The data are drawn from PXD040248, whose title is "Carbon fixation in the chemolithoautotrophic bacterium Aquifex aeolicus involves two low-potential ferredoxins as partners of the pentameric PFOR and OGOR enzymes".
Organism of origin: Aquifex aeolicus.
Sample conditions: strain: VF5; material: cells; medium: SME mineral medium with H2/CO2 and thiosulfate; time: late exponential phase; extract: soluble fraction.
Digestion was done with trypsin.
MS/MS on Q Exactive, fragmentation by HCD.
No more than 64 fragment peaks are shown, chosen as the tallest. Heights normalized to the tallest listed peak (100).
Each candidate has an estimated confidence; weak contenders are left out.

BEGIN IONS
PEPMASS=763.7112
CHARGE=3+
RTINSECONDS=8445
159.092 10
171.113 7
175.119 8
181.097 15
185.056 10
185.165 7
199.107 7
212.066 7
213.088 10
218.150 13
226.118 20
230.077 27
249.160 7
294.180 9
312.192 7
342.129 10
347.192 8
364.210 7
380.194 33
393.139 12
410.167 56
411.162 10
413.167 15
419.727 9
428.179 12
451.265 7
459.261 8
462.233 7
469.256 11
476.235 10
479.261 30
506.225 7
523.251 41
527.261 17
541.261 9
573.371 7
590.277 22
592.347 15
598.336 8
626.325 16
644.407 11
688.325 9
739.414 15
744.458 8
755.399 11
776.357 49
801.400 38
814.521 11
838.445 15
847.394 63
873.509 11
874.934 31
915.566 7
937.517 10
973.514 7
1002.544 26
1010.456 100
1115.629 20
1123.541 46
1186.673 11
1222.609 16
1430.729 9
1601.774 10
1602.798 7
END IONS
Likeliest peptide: DNPTIFPGPQVLYAWNEEAK
Estimated probability: 99%
Calculated monoisotopic mass: 2288.1113 Da
Intensity explained: 66%
Bonds covered: 13 of 19
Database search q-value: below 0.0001
Protein match: Carbon monoxide dehydrogenase (aq_1192, O67252)
Location: 52-71
Observed mass: 2288.112 Da
Order not fixed by the main ion series: D1-N2, P3-T4, P7-Q10, A19-K20
Identified fragments: imm W at 159.092 | internal PT-CO at 171.113 | internal PT-H2O at 181.097 | internal PT at 199.107 | b2-H2O at 212.066 | y2 at 218.150 | internal PQ at 226.118 | b2 at 230.077 | internal PTI-H2O at 294.180 | internal PTI at 312.192 | y3 at 347.192 | internal PGPQ at 380.194 | b4-H2O at 410.167 | b4 at 428.179 | internal PTIF at 459.261 | y4 at 476.235 | internal PGPQV at 479.261 | b5-H2O at 523.251 | b5 at 541.261 | y5 at 590.277 | internal PGPQVL at 592.347 | b6 at 688.325 | y6 at 776.357 | y14(2+) at 801.400 | y7 at 847.394 | y15(2+) at 874.934 | y8 at 1010.456 | y9 at 1123.541 | y10 at 1222.609